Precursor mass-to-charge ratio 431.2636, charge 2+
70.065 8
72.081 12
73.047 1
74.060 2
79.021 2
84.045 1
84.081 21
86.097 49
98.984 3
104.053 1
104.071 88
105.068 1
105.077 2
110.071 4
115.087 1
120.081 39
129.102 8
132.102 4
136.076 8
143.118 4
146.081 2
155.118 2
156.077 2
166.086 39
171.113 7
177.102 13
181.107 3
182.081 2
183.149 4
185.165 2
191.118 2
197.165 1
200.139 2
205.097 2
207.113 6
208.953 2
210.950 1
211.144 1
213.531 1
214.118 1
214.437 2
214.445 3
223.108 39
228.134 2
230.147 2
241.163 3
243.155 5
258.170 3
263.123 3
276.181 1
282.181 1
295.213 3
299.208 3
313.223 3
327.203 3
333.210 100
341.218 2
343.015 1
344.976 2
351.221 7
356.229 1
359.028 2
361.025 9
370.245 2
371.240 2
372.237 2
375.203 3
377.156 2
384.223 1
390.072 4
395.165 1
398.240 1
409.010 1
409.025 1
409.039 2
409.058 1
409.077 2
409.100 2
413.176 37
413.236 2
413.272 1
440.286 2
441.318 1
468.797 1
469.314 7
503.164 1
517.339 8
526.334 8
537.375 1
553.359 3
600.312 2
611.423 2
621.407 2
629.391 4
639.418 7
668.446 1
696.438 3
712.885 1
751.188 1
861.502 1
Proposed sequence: KAIGVGLGF
Match confidence: very strong
Mods: none
Share of listed intensity explained: 37%
Cleavages seen: 7 of 8
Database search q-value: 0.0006
Protein: L-aminoadipate-semialdehyde dehydrogenase-phosphopantetheinyl transferase (AASDHPPT, Q9NRN7)
Precursor neutral mass: 860.513 Da
Order not fixed by the main ion series: K1-A2
Marked peaks: y1 at 166.086, y2 at 223.108, b2 at 200.139, b3 at 313.223, b4 at 370.245, b5 at 469.314, b6 at 526.334, b7 at 639.418, b8 at 696.438, y2-H2O at 205.097, y4-H2O at 375.203, b3-H2O at 295.213, b7-H2O at 621.407, a5 at 441.318, a7 at 611.423, a8 at 668.446, int(GVG) at 214.118, int(GLG) at 228.134, int(IGVG) at 327.203, int(AIGV) at 341.218, immonium V at 72.081, immonium K-NH3 at 84.081, immonium L/I at 86.097, immonium F at 120.081

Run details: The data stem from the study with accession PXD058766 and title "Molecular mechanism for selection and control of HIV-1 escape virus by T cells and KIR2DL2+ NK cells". The study's record names Homo sapiens and Human immunodeficiency virus 1. HLA class I-peptide complexes immunoprecipitated with W6/32 from infected cells, acid-eluted, RP-HPLC pre-fractionated into odd/even pools; nanoLC C18 60 min gradient, Q Exactive HF-X DDA, HCD. A protease was not used on the sample before the peptides were measured.